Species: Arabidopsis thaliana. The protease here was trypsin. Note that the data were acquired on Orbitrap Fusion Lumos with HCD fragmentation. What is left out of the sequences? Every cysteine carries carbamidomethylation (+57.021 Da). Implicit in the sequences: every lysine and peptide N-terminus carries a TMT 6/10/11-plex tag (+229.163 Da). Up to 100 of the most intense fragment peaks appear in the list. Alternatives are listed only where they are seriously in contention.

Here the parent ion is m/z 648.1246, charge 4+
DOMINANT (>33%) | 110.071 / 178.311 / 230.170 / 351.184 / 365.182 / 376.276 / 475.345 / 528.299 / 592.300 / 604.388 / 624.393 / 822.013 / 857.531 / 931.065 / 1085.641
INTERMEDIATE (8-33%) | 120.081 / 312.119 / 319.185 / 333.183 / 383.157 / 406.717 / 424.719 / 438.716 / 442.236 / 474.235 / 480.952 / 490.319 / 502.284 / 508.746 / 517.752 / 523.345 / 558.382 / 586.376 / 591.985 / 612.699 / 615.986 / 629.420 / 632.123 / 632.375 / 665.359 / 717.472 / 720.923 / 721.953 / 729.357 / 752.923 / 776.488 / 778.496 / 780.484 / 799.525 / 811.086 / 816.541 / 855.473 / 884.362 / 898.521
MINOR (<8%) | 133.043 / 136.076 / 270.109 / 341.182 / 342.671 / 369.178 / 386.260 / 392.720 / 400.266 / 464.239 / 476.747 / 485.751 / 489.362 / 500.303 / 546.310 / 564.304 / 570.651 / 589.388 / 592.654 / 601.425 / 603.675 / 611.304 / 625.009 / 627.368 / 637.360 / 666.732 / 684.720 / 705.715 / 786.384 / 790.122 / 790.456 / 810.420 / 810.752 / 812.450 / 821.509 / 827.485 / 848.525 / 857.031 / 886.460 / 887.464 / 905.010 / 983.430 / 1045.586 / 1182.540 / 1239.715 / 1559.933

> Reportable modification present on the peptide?
Yes. Modification list: oxidation on M1.

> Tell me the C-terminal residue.
That is lysine (K).

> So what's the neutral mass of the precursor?
The m/z less the proton mass (1.00728), all multiplied by 4, is 2588.469 Da.

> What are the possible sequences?
#1 M[Oxidation]SQHFASLKPGDVLEVK 0.99

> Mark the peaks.
ion	m/z
imm H	110.071
imm F	120.081
whole tag	230.170
internal-PGD	270.109
b(4)²⁺	365.182
internal-PGDV	369.178
y(1)	376.276
b(5)²⁺	438.716
b(2)	464.239
b(6)²⁺	474.235
y(2)	475.345
y(14)⁴⁺	500.303
b(9)³⁺	502.284
b(7)-H2O²⁺	508.746
b(7)²⁺	517.752
b(3)-CH4SO	528.299
internal-SLK	558.382
a(3)	564.304
y(3)-H2O	586.376
b(12)³⁺	591.985
b(3)	592.300
y(3)	604.388
internal-PGDVLE	611.304
b(13)³⁺	625.009
internal-KPGD	627.368
internal-ASLK	629.420
precursor-CH4SO⁴⁺	632.123
precursor-CH4SO⁴⁺ 13C	632.375
b(4)-CH4SO	665.359
y(14)³⁺	666.732
b(15)³⁺	705.715
y(4)	717.472
y(9)²⁺	721.953
b(4)	729.357
b(9)²⁺	752.923
y(10)²⁺	778.496
y(5)	816.541
y(11)²⁺	822.013
y(12)-H2O²⁺	848.525
y(12)²⁺	857.531
y(13)²⁺	931.065
y(8)	1085.641